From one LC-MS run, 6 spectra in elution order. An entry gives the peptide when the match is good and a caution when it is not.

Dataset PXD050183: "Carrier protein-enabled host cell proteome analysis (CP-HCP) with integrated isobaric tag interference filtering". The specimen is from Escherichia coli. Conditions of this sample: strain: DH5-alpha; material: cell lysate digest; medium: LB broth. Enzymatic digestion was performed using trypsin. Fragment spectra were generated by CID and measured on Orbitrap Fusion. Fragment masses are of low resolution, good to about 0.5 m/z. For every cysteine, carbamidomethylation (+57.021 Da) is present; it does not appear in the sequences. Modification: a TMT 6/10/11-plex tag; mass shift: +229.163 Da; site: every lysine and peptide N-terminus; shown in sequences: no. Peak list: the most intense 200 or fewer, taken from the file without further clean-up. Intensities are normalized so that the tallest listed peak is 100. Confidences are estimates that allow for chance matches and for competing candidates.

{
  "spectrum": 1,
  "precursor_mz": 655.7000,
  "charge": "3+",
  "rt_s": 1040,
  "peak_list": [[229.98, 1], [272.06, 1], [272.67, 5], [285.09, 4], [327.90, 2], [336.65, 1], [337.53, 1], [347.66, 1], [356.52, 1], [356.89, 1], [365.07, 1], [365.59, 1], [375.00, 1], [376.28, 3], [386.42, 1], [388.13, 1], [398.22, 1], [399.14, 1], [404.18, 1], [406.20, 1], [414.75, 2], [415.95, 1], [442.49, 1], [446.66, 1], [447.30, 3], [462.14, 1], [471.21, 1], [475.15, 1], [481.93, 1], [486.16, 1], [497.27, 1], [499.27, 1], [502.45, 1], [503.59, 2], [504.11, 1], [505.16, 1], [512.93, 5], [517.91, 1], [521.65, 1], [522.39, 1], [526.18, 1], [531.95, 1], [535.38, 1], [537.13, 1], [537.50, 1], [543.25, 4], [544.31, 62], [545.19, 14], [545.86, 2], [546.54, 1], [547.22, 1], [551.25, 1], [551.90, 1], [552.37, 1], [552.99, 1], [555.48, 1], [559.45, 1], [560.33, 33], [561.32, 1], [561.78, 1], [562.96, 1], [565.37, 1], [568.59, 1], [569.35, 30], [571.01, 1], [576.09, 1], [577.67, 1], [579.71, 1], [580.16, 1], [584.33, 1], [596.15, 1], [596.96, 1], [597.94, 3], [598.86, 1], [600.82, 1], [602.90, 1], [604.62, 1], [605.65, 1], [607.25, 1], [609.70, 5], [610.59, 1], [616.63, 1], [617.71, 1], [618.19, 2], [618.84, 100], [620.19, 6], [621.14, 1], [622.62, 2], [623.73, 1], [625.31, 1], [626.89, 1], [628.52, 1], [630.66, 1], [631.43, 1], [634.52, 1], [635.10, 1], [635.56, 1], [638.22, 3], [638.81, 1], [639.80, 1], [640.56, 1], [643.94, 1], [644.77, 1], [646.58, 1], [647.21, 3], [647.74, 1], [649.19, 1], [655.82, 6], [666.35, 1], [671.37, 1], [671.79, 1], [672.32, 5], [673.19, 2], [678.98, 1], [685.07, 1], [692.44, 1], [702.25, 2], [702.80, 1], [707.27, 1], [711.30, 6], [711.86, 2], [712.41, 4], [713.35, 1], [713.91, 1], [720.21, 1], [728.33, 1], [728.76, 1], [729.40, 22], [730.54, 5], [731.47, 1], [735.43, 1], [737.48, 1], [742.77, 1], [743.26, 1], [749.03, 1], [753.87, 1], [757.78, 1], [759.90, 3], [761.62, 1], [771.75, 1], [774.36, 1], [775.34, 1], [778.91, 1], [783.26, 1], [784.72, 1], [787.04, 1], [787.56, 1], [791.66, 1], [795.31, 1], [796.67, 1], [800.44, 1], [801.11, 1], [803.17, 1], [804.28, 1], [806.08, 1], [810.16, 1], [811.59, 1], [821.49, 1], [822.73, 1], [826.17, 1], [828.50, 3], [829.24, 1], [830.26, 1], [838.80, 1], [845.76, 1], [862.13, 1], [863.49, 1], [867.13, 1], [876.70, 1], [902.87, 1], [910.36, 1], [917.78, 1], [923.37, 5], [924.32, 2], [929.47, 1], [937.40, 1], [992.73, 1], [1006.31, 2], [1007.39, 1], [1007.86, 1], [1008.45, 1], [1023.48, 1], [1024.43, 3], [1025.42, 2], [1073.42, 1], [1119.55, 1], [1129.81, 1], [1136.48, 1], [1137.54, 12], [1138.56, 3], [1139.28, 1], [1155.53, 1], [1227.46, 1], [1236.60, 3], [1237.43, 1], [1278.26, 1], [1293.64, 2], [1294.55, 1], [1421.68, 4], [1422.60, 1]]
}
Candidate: YTQDGETLVGQPAK (prob. 99%)
Intensity explained: 73%; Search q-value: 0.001; Source protein: Chaperone protein DnaK (dnaK, P0A6Z0); Order not shown by the fragments: Y1-E6
Fragment assignments: 272.67 = y3++, 376.28 = y1, 414.75 = y6++, 447.30 = y2, 544.31 = y3, 545.19 = y3 M+1, 560.33 = b8-H2O++, 569.35 = b8++, 609.70 = b9-H2O++, 618.84 = b9++, 638.22 = b10-H2O++, 647.21 = b10++, 711.30 = b11++, 729.40 = y5, 730.54 = y5 M+1, 759.90 = b12++, 828.50 = y6, 923.37 = b6, 924.32 = b6 M+1, 1024.43 = b7, 1025.42 = b7 M+1, 1137.54 = b8, 1138.56 = b8 M+1, 1236.60 = b9, 1237.43 = b9 M+1, 1293.64 = b10, 1294.55 = b10 M+1, 1421.68 = b11, 1422.60 = b11 M+1

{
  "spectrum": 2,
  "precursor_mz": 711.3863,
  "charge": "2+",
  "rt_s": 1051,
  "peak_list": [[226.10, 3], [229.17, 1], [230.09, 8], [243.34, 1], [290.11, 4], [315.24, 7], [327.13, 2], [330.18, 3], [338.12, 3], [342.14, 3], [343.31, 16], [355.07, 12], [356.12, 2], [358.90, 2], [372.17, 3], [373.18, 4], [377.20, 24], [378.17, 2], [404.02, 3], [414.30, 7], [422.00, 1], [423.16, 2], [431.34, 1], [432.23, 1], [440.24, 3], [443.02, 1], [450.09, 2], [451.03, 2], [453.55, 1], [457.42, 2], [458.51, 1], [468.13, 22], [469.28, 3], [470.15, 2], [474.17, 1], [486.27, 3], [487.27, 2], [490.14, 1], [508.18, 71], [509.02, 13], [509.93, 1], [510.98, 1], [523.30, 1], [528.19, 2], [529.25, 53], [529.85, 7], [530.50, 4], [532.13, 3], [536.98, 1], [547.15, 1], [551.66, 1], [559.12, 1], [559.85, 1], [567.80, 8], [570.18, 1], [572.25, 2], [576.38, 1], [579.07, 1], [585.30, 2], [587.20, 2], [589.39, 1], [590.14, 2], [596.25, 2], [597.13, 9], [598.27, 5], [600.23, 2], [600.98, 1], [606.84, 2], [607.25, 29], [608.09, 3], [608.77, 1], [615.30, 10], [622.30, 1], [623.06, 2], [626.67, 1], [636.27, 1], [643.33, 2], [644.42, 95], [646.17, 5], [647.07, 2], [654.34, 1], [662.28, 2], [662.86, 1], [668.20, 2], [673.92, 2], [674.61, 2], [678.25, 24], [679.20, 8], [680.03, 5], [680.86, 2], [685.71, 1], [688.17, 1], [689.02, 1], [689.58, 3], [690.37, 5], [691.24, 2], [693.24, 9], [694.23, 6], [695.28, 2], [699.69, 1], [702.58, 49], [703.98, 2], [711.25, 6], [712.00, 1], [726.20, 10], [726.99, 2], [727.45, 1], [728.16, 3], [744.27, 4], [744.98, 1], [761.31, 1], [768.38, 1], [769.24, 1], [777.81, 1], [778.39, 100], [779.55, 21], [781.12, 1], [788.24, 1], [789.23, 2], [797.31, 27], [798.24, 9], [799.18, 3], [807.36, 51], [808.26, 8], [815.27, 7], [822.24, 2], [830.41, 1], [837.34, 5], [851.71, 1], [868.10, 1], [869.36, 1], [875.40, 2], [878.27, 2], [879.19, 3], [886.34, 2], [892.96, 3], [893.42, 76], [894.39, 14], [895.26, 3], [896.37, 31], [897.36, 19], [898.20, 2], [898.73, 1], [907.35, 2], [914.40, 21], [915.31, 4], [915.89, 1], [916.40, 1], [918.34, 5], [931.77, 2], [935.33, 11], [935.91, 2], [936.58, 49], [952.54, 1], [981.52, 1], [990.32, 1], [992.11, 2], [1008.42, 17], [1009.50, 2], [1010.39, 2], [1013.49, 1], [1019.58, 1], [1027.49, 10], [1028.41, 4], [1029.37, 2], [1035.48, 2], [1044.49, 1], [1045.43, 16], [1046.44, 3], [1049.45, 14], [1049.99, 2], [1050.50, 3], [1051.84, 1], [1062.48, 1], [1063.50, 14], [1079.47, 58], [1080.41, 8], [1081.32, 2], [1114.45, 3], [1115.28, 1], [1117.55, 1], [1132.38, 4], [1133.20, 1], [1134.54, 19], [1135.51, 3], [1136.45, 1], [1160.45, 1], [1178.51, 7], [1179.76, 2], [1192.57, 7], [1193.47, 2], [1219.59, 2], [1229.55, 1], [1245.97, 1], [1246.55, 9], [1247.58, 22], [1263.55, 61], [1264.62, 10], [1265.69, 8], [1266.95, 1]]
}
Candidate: IADDYQQALR (prob. 99%)
Intensity explained: 45%; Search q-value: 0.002; Source protein: 6-phosphogluconate dehydrogenase, decarboxylating (gnd, P00350); Order not shown by the fragments: none
Fragment assignments: 315.24 = a1, 342.14 = y3-NH3, 343.31 = b1, 414.30 = b2, 529.25 = b3, 615.30 = y5, 644.42 = b4, 702.58 = prec-H2O++, 778.39 = y6, 779.55 = y6 M+1, 807.36 = b5, 808.26 = b5 M+1, 893.42 = y7, 894.39 = y7 M+1, 918.34 = b6-NH3, 935.33 = b6, 1008.42 = y8, 1009.50 = y8 M+1, 1045.43 = b7-H2O, 1063.50 = b7, 1079.47 = y9, 1080.41 = y9 M+1, 1134.54 = b8, 1135.51 = b8 M+1, 1247.58 = b9

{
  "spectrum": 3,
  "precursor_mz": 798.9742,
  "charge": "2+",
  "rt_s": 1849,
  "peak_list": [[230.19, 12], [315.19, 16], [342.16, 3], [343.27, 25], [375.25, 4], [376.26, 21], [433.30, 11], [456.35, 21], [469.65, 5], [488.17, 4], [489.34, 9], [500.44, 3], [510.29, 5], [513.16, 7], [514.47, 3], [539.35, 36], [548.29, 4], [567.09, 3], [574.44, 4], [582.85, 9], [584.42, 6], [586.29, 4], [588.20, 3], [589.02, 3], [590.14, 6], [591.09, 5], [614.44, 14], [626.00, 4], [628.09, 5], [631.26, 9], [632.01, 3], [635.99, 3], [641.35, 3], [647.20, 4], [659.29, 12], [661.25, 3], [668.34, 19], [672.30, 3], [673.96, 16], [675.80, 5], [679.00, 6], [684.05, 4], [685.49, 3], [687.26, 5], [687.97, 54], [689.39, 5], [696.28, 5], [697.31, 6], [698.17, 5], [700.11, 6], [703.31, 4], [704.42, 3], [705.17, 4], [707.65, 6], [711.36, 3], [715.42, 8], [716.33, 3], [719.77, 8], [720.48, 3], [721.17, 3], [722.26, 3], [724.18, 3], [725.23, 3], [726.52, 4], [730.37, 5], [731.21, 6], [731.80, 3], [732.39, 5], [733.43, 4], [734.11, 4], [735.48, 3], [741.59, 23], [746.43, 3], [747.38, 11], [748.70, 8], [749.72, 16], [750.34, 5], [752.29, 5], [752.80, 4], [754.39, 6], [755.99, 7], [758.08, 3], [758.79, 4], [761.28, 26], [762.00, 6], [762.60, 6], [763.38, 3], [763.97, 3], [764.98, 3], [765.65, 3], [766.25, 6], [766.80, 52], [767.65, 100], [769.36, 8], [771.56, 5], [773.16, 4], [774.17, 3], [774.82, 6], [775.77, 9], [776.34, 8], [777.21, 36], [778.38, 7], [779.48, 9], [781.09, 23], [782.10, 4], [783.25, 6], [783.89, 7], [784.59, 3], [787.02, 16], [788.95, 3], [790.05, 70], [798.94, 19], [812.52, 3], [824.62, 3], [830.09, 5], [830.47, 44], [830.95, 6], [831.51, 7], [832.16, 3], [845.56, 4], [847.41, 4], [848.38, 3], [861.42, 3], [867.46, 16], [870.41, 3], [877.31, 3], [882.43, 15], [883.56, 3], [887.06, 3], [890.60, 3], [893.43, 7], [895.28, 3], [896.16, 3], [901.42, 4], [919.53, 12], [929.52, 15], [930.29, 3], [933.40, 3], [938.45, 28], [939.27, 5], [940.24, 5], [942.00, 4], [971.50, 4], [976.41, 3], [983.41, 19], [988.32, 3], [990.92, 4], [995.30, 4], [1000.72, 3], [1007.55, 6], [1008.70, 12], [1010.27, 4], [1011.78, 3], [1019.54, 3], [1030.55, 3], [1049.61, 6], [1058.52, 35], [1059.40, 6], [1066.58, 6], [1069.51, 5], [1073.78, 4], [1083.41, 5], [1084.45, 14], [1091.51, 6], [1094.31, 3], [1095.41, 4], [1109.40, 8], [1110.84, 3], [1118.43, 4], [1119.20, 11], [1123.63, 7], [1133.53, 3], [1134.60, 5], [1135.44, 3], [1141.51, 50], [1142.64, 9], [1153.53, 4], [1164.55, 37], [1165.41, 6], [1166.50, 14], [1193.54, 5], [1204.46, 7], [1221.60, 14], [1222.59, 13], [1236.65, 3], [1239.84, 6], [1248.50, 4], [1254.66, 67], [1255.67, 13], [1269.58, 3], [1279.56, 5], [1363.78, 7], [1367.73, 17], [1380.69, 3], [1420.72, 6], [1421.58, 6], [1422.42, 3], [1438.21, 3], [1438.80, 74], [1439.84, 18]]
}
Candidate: IIGTTDVEYK (prob. 99%)
Intensity explained: 29%; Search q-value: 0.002; Source protein: Aerobic glycerol-3-phosphate dehydrogenase (glpD, P13035); Order not shown by the fragments: none
Fragment assignments: 315.19 = a1, 343.27 = b1, 376.26 = y1, 456.35 = b2, 539.35 = y2, 614.44 = b4, 668.34 = y3, 715.42 = b5, 716.33 = b5 M+1, 790.05 = prec-H2O++, 830.47 = b6, 882.43 = y5, 883.56 = y5 M+1, 929.52 = b7, 983.41 = y6, 1058.52 = b8, 1059.40 = b8 M+1, 1066.58 = y7-H2O, 1084.45 = y7, 1141.51 = y8, 1142.64 = y8 M+1, 1221.60 = b9, 1236.65 = y9-H2O, 1254.66 = y9, 1255.67 = y9 M+1

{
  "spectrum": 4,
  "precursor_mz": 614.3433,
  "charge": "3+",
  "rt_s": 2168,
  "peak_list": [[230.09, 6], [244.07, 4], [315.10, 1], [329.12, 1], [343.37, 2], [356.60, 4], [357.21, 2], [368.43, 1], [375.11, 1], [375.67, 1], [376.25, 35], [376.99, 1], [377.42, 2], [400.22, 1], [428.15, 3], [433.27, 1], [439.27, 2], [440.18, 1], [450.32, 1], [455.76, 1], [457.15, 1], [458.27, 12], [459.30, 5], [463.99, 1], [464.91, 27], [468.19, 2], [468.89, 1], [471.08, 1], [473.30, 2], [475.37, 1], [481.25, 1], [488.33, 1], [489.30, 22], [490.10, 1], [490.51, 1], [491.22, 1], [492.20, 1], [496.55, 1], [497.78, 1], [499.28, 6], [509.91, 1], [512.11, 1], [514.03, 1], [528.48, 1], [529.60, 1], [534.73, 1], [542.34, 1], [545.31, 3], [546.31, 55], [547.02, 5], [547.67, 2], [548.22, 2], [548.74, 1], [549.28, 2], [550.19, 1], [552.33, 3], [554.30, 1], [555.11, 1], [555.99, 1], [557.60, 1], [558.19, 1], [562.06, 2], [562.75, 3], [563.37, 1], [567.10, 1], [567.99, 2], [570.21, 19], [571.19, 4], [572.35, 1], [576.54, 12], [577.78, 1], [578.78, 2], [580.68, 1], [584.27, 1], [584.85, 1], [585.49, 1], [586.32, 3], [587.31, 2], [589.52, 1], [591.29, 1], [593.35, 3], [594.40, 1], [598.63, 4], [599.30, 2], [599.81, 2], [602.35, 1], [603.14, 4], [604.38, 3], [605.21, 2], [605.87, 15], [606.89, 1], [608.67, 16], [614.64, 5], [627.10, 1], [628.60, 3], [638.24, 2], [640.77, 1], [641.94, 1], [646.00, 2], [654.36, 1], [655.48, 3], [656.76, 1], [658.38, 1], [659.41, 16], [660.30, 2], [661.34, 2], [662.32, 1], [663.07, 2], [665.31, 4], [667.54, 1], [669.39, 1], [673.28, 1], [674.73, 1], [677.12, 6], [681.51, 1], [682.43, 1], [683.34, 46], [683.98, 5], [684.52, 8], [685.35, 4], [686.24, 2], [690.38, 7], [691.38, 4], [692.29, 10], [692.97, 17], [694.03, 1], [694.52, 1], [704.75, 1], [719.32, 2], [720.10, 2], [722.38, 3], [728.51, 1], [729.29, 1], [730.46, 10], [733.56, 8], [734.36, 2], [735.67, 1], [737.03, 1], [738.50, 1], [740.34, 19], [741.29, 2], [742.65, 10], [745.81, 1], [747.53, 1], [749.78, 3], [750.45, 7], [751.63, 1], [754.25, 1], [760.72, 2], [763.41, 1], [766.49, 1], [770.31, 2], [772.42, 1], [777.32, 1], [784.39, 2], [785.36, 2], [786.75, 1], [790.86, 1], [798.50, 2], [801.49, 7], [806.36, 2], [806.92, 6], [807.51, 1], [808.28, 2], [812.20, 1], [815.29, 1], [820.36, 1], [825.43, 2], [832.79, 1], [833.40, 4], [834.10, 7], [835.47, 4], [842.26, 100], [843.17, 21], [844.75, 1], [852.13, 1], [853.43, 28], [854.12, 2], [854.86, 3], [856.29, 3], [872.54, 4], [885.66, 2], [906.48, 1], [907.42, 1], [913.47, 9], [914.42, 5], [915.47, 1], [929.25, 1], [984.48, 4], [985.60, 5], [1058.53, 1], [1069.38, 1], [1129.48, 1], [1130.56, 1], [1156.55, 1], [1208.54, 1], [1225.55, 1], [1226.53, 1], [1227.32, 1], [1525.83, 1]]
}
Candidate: IDQVVESESNLK, carrying a sodium ion in place of a proton (+21.982 Da) at an undetermined site (prob. 90%)
Source protein: Protein YciF (yciF, P21362)
Fragment assignments: 376.25 = y1, 458.27 = b2, 464.91 = y6++, 489.30 = y2, 490.10 = y2 M+1, 570.21 = y8-NH3++ or y8-H2O++, 576.54 = b8++, 578.78 = y8++, 608.67 = prec-H2O+++, 683.34 = y10-H2O++, 690.38 = y4, 691.38 = y4 M+1, 692.29 = y10++, 733.56 = b11++, 749.78 = y11++, 913.47 = b6, 914.42 = b6 M+1

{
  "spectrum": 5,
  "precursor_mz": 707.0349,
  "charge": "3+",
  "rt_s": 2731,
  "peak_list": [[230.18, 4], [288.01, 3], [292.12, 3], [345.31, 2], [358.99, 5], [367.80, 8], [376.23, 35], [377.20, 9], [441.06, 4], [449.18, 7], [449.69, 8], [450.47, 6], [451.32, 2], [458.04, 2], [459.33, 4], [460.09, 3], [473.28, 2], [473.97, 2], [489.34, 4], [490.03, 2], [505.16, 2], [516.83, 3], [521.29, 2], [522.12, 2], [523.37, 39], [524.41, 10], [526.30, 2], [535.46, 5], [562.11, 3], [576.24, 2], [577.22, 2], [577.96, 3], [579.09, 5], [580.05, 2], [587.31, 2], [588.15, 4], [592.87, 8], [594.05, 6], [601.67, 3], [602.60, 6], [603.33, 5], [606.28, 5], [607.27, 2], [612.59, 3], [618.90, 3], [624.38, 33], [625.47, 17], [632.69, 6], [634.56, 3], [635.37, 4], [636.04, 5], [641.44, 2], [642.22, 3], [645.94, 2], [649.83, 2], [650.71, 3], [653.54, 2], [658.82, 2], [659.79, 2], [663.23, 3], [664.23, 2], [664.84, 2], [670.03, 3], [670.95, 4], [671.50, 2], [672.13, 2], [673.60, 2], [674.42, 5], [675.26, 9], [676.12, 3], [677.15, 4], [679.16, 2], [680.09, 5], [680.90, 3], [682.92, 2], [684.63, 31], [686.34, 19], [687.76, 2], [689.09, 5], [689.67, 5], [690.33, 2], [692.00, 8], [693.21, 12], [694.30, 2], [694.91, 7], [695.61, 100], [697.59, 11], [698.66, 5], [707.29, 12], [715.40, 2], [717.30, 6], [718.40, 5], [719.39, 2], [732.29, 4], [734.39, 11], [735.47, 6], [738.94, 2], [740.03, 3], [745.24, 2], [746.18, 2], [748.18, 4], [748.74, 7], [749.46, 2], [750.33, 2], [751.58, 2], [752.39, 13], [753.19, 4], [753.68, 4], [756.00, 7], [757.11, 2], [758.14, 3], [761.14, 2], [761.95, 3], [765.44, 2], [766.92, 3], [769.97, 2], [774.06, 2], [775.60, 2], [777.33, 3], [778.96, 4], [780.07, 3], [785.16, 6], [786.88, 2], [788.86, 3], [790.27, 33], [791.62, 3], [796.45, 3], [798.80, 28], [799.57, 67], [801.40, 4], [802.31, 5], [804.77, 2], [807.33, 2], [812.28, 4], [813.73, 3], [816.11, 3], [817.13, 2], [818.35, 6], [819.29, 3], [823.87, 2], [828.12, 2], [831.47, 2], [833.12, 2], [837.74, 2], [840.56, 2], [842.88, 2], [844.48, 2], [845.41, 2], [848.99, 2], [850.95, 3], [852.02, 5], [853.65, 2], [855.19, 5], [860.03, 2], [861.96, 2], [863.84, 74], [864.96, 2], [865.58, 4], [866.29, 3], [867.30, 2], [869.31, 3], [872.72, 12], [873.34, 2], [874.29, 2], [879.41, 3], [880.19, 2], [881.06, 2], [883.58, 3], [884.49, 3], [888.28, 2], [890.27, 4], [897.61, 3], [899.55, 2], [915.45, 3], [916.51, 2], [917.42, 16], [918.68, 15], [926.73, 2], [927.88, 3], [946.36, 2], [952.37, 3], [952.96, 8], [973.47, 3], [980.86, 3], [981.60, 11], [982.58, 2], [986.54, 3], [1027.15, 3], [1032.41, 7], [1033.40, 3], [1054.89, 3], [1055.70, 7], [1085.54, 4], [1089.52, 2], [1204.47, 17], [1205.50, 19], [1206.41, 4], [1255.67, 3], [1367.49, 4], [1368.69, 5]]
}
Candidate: LMNETVDGDYQTFK (prob. 99%)
Intensity explained: 33%; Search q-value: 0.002; Source protein: Pyruvate dehydrogenase E1 component (aceE, P0AFG9); Order not shown by the fragments: L1-E4
Fragment assignments: 376.23 = y1, 377.20 = y1 M+1, 523.37 = y2, 524.41 = y2 M+1, 592.87 = y8-H2O++, 624.38 = y3, 625.47 = y3 M+1, 675.26 = b10-H2O++, 684.63 = b10++, 717.30 = b4, 734.39 = y4-H2O, 735.47 = y4-H2O M+1, 752.39 = y4, 798.80 = b12++, 818.35 = b5, 819.29 = b5 M+1, 863.84 = b13-H2O++, 872.72 = b13++, 915.45 = y5, 916.51 = y5 M+1, 917.42 = b6, 1032.41 = b7, 1033.40 = b7 M+1, 1089.52 = b8, 1204.47 = b9, 1367.49 = b10

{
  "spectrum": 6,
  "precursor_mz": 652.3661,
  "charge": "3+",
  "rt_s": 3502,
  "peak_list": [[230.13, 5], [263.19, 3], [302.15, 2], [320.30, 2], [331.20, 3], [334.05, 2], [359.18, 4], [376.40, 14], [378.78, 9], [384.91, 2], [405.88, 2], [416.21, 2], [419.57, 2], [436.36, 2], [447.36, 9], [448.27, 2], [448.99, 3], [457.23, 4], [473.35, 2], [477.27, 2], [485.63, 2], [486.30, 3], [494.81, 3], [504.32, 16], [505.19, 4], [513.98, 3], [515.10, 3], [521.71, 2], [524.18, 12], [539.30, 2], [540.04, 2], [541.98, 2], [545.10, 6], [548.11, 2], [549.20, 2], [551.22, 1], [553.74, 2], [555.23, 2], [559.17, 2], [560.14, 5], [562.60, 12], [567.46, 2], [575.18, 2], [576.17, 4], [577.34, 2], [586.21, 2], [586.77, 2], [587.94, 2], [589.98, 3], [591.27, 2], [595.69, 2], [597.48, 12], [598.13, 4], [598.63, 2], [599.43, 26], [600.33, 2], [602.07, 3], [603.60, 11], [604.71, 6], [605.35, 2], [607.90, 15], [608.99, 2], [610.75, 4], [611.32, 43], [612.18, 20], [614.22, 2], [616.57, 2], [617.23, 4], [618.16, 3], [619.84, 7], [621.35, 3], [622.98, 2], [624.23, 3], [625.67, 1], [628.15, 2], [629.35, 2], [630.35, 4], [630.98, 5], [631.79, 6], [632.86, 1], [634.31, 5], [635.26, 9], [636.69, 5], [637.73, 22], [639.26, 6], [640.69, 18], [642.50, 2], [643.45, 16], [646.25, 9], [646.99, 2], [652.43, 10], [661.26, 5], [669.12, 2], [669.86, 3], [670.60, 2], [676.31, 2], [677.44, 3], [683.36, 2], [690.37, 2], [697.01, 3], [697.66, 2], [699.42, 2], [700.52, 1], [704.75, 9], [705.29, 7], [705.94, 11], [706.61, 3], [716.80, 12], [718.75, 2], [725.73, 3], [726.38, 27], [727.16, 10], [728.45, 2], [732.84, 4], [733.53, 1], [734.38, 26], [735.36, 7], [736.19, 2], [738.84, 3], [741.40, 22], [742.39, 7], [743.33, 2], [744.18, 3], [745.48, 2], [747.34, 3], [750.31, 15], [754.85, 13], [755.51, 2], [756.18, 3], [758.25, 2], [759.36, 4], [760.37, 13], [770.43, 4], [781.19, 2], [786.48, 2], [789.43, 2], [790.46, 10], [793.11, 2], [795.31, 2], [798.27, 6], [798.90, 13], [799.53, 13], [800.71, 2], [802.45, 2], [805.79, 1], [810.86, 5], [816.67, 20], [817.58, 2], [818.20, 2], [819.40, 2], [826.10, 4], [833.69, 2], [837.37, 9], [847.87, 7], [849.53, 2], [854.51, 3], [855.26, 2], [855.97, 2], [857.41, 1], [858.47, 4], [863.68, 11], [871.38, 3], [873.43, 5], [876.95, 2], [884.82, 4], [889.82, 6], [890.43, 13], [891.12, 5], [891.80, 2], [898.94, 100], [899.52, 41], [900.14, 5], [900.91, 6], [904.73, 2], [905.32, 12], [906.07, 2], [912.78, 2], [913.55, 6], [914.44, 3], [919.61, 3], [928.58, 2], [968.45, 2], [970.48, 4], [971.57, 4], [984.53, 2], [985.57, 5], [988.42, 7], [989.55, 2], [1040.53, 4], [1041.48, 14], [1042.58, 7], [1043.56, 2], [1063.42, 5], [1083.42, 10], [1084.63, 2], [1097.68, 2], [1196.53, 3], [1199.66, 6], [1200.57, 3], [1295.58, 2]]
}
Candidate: EGETLVLLDGTEAK, carrying a sodium ion in place of a proton (+21.982 Da) at an undetermined site (prob. 40%)
Fragment assignments: 376.40 = y1, 416.21 = b2, 447.36 = y2, 448.27 = y2 M+1, 611.32 = b9++, 646.25 = b4, 677.44 = y4, 705.94 = y11++, 734.38 = y5, 735.36 = y5 M+1, 741.40 = b5-H2O, 742.39 = b5-H2O M+1, 754.85 = b12++, 759.36 = b5, 798.90 = y13++, 858.47 = b6, 871.38 = y6, 984.53 = y7